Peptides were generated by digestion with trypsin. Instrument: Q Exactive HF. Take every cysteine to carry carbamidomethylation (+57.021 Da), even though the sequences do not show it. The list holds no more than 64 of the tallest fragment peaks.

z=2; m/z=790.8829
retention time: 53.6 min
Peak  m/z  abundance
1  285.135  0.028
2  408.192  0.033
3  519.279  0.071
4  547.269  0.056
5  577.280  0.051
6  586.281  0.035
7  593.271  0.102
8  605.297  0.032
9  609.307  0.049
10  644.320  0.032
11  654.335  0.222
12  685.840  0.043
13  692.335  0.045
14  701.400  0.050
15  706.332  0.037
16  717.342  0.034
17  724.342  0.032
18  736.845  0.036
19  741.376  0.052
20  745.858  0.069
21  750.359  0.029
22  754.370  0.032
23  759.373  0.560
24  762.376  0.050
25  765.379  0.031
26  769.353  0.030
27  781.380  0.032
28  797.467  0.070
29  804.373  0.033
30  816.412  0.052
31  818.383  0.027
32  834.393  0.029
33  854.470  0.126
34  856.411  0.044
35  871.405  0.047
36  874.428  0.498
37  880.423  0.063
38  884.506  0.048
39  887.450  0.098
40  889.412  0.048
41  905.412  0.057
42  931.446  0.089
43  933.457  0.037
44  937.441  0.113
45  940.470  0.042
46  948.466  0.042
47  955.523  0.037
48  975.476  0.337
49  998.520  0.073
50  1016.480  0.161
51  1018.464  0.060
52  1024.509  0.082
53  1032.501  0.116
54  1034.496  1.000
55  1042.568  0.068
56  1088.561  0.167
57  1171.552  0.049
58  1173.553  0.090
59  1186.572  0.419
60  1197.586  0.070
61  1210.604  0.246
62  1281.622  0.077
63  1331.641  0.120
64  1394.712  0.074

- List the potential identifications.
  {"YVFHPGSTVGQCTK": 0.99}

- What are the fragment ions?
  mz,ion
1034.50,y10
1016.48,y10-H2O
937.44,y9
593.27,y5
880.42,y8
547.27,b4
577.28,y11-H2O(2+)
1171.55,y11
889.41,b8
871.41,b8-H2O
692.34,y6
586.28,y11(2+)
408.19,y3
644.32,b5
Apparently also in the isolation window: TFDQLTPEESKER (2+, m/z 790.39): b5 605.30, y7 874.43, y8 975.48, y9 1088.56, y11 1331.64